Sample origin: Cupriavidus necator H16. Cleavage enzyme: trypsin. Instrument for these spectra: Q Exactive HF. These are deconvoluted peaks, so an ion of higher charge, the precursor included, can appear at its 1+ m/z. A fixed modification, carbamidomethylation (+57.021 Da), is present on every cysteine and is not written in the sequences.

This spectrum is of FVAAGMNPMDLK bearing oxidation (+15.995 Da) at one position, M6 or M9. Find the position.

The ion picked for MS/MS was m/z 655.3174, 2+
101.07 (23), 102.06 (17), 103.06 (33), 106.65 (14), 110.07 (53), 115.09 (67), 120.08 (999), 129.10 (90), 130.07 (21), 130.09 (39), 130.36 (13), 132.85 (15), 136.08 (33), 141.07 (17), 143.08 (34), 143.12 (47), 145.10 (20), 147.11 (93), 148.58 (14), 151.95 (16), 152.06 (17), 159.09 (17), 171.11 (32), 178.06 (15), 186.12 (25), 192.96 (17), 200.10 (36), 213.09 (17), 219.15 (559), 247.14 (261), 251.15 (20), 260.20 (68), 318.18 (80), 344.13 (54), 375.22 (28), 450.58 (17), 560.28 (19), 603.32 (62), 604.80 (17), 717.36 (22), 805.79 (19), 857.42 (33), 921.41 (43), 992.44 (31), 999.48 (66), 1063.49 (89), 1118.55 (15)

What is seen for y5 at 603.32 and y6 at 717.36 fits M6 and does not fit M9. Modification site M6, peptide FVAAGM[Oxidation]NPMDLK.

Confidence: 99%
Ion assignments: 115.09 = internal AA-CO, 120.08 = Imm-F, 129.10 = y1-H2O, 130.09 = y1-NH3, 143.08 = internal AA, 143.12 = internal VA-CO, 147.11 = y1, 171.11 = internal VA, 200.10 = internal AAG, 219.15 = a2, 247.14 = b2, 260.20 = y2, 318.18 = b3, 344.13 = internal PMD, 375.22 = y3, 603.32 = y5, 717.36 = y6, 857.42 = y8-CH4SO, 921.41 = y8, 1063.49 = y10